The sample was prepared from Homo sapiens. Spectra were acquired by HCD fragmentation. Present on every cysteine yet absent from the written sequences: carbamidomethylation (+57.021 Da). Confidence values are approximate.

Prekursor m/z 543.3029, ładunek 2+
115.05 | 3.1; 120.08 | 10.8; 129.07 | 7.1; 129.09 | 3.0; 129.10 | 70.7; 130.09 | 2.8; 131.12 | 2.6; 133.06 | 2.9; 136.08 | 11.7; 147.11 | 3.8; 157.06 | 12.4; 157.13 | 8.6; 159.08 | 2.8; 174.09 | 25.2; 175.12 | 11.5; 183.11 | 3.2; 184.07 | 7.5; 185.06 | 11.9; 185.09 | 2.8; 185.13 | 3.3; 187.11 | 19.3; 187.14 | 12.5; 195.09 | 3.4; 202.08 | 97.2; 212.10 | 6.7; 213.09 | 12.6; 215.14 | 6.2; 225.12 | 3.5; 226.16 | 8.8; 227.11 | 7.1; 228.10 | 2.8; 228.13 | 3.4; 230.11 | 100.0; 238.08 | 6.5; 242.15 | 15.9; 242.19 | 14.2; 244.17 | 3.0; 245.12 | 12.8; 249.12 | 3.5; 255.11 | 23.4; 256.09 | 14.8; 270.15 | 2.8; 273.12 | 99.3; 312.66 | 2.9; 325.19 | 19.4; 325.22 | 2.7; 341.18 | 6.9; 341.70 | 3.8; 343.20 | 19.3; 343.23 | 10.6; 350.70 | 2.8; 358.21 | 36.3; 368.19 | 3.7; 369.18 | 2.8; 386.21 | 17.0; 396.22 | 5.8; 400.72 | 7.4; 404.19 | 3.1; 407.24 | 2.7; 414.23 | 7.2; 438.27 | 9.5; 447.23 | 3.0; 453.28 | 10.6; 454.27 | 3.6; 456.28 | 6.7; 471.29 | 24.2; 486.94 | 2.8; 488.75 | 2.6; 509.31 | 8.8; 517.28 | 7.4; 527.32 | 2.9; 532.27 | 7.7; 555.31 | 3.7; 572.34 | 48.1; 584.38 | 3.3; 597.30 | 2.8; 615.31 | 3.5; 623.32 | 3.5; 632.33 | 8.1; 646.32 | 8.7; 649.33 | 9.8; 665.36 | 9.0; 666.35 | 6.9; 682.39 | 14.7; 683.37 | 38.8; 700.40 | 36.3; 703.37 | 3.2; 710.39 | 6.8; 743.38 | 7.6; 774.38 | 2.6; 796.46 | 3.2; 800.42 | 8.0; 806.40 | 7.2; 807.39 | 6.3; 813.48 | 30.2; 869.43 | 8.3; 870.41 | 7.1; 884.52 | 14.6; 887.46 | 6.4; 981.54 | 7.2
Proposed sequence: NSALQTLKPN
Match confidence: 0.99
Molecular formula: C46H80N14O16; Precursor error: +3.3 ppm; Explained intensity: 70%; Bonds covered: 8 of 9; From protein: Spermatogenesis-associated protein 22 (SPATA22, Q8NHS9); Location: 194-203; Measured neutral mass: 1084.591 Da; Stretches of unproven order: N1-S2
Marked peaks: y1-H2O = 115.05 | y1 = 133.06 | internal AL-CO = 157.13 | internal SA = 159.08 | a2 = 174.09 | b2-H2O = 184.07 | b2-NH3 = 185.06 | internal AL = 185.13 | internal TL-CO = 187.14 | b2 = 202.08 | y2-H2O = 212.10 | y2-NH3 = 213.09 | internal TL = 215.14 | internal KP = 226.16 | y2 = 230.11 | internal LQ = 242.15 | internal LK = 242.19 | a3 = 245.12 | b3-H2O = 255.11 | b3-NH3 = 256.09 | b3 = 273.12 | internal LQT-H2O = 325.19 | internal TLK-H2O = 325.22 | y3-NH3 = 341.18 | y6-H2O++ = 341.70 | internal LQT = 343.20 | internal TLK = 343.23 | y6++ = 350.70 | y3 = 358.21 | b4-H2O = 368.19 | b4-NH3 = 369.18 | b4 = 386.21 | y7++ = 407.24 | internal ALQT = 414.23 | y4-H2O = 453.28 | y4-NH3 = 454.27 | internal LQTL = 456.28 | y4 = 471.29 | y5 = 572.34 | b6-H2O = 597.30 | b6 = 615.31 | y6-H2O = 682.39 | y6-NH3 = 683.37 | y6 = 700.40 | b7-H2O = 710.39 | y7-NH3 = 796.46 | y7 = 813.48 | y8 = 884.52